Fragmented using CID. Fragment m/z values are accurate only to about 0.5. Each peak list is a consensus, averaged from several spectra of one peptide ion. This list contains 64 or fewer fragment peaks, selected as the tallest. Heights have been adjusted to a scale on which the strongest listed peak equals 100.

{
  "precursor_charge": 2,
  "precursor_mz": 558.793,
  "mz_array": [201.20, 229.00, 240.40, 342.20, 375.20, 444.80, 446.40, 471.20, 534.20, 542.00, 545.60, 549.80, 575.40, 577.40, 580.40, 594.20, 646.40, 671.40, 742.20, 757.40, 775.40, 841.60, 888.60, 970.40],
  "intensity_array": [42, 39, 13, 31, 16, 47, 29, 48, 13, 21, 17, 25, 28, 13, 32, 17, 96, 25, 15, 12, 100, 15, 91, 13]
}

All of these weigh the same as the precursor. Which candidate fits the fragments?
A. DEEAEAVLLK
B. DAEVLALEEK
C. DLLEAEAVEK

Answer: C, DLLEAEAVEK. How many b and y ions match? 2 for A, 2 for B and 15 for C.

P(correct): 99%
Annotation: y3 (375.20), y4 (446.40), y5 (575.40), y6 (646.40), y7 (775.40), y8 (888.60), y8^2+ (444.80), b2 (229.00), b3 (342.20), b4 (471.20), b6 (671.40), b7 (742.20), b8 (841.60), b9 (970.40), y7-18 (757.40), a2 (201.20), p-18^2+ (549.80)